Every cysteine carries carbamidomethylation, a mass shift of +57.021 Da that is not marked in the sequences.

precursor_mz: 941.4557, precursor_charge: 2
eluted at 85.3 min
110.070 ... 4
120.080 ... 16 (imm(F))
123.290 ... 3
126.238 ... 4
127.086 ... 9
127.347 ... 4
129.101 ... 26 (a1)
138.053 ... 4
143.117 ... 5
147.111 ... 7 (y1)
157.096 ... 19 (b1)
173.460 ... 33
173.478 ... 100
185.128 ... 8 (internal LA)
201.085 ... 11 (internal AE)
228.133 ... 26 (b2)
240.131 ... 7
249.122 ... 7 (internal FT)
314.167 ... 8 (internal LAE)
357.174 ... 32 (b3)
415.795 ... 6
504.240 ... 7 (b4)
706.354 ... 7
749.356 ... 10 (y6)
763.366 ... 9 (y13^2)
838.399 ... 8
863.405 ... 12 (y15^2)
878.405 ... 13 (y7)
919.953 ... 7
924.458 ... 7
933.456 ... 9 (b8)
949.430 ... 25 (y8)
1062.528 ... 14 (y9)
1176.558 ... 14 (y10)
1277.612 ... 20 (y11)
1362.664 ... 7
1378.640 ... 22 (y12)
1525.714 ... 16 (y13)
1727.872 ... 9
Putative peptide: (carb)-IAEFTTNLAEEEEKSK (prob. 85%)
Modified residues: carbamylation on the N-terminus | Formula: C80H128N20O32 | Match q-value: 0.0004

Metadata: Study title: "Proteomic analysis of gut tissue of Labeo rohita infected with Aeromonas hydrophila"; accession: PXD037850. Species: Labeo rohita. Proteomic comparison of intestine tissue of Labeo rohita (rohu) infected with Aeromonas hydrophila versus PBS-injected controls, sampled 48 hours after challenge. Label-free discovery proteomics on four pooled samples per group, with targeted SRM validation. Experimental condition: material: intestine tissue; treatment: vehicle (PBS injection); time: 48 hours post infection. Proteolysis: trypsin. Instrument: Orbitrap Fusion, HCD.